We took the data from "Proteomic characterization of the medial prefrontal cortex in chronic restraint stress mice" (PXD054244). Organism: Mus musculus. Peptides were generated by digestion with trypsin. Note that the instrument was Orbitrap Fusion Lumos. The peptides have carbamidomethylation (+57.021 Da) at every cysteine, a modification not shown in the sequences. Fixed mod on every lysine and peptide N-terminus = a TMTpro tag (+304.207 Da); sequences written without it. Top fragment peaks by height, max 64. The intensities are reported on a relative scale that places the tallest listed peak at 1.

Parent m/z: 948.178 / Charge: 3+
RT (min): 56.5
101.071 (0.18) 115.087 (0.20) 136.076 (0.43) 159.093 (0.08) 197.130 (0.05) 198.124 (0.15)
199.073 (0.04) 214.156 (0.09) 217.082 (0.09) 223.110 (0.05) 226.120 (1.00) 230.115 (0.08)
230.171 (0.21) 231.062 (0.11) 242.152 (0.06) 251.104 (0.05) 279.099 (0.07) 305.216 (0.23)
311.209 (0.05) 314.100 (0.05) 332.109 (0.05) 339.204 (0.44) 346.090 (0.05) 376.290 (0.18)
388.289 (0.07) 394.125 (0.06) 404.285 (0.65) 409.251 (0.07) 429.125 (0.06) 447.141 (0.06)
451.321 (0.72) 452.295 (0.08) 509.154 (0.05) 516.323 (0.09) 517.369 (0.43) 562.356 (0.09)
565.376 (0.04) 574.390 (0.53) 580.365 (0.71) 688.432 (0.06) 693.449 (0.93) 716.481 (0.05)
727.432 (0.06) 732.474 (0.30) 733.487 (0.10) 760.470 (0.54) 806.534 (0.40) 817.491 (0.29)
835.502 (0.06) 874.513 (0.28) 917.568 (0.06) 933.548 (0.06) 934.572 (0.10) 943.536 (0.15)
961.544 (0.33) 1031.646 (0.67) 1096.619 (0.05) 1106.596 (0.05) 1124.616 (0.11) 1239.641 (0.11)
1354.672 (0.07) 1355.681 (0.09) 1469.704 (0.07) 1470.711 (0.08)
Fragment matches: 451.321 is y1; 580.365 is y2; 693.449 is y3; 806.534 is y4; 1031.646 is y6; 516.323 is y6 2+; 404.285 is b1; 517.369 is b2; 574.390 is b3; 760.470 is b4; 817.491 is b5; 874.513 is b6; 961.544 is b7; 1124.616 is b8; 1239.641 is b9; 1354.672 is b10; 1469.704 is b11; 562.356 is y2-H2O; 917.568 is y5-NH3; 943.536 is b7-H2O; 1106.596 is b8-H2O; 376.290 is a1; 732.474 is a4; 933.548 is a7; 1096.619 is a8; 198.124 is internal PQ-CO; 199.073 is internal DT-H2O; 214.156 is internal QL-CO; 217.082 is internal DT; 223.110 is internal SY-CO; 226.120 is internal PQ; 230.115 is internal TQ; 231.062 is internal DD; 242.152 is internal QL; 251.104 is internal SY; 279.099 is internal YD; 314.100 is internal DDT-H2O; 332.109 is internal DDT; 339.204 is internal QLP; 346.090 is internal DDD; 394.125 is internal YDD; 447.141 is internal DDDT; 509.154 is internal YDDD; 101.071 is imm. Q; 136.076 is imm. Y; 159.093 is imm. W; 305.216 is cleaved tag; 1355.681 is b10 isotope; 1470.711 is b11 isotope
Peptide call: VLGWGGSYDDDTQLPQILEK - confident, 99%
Cleavages seen: 16 of 19; Organism: Mus musculus; Neutral mass: 2841.512 Da